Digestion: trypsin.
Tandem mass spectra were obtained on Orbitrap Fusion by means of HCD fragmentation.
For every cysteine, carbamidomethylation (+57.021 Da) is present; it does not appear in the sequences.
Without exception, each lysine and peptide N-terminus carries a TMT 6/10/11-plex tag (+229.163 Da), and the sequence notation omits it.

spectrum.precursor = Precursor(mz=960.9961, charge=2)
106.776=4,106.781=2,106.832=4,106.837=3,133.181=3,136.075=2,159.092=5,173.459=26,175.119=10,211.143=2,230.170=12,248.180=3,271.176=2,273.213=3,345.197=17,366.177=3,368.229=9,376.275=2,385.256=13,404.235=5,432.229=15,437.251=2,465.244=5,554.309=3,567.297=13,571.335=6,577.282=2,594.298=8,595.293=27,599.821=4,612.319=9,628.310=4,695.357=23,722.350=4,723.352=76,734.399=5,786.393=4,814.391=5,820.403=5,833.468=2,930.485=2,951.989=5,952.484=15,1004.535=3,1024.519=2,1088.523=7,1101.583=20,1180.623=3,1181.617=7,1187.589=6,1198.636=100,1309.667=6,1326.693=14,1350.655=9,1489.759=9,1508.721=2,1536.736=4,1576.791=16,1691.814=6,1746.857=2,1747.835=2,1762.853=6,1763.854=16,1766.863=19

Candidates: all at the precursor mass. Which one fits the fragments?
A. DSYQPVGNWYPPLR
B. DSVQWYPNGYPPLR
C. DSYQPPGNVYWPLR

Result: C, DSYQPPGNVYWPLR.

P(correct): 0.99
Assigned peaks:
ion	m/z
y10	1198.64
b4	723.35
b3	595.29
a4	695.36
y9	1101.58
b1	345.20
y13	1576.79
precursor-NH3++	952.48
b2	432.23
y11	1326.69
y3	385.26
a3	567.30
intact tag	230.17
y1	175.12
y3-NH3	368.23
b10	1350.66
y12	1489.76
y10-NH3	1181.62
b8	1088.52
b9	1187.59
y11-NH3	1309.67
y4	571.34
PPGNV internal	465.24
precursor-H2O++	951.99
W immonium	159.09
b5	820.40
y5	734.40
a2	404.24
y10++	599.82
b11	1536.74
PPGNVY internal	628.31
y4-NH3	554.31
y8	1004.54
PPGN internal	366.18
b3-H2O	577.28
y6	833.47
b13	1746.86
y7-NH3	930.49
Y immonium	136.08
PL internal	211.14
y2-NH3	271.18